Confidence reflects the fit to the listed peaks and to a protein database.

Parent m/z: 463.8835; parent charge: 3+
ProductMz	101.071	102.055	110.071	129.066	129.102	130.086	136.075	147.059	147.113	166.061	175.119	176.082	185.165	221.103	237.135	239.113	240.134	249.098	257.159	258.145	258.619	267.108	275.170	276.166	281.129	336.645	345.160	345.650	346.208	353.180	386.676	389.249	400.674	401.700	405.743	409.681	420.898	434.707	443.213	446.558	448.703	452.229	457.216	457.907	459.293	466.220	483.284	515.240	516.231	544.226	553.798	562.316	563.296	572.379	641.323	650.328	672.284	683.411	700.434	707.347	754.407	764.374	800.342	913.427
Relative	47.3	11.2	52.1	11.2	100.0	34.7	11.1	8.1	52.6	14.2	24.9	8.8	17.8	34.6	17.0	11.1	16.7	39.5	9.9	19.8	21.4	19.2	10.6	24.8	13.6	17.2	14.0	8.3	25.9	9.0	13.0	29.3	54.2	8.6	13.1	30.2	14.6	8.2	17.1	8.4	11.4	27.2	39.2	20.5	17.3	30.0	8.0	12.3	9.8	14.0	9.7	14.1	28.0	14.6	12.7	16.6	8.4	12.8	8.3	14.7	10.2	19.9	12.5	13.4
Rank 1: VHTC(cam)QGGSC(pam)ITR, 0.90
Modified residues: carbamidomethylation on C4 and propionamide on C9
Molecular formula: C54H92N20O19S2
Theoretical neutral mass: 1388.6289 Da
Matched intensity: 21%
Protein match: Chloride channel accessory 4B (Clca4b, Q3UW98)
Location: 199-210
Order not fixed by the main ion series: V1-H2, T3-Q5
Ions assigned:
* 101.071 = Q immonium
* 110.071 = H immonium
* 175.119 = y1
* 237.135 = b2
* 276.166 = y2
* 389.249 = y3
* 563.296 = y4
* 650.328 = y5
* 707.347 = y6
* 764.374 = y7

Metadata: Material from Mus musculus was analysed. Sample conditions: genotype: wild type; material: intestine; extract: integral membrane fraction (carbonate-extracted); time: adult. Digestion was done with trypsin.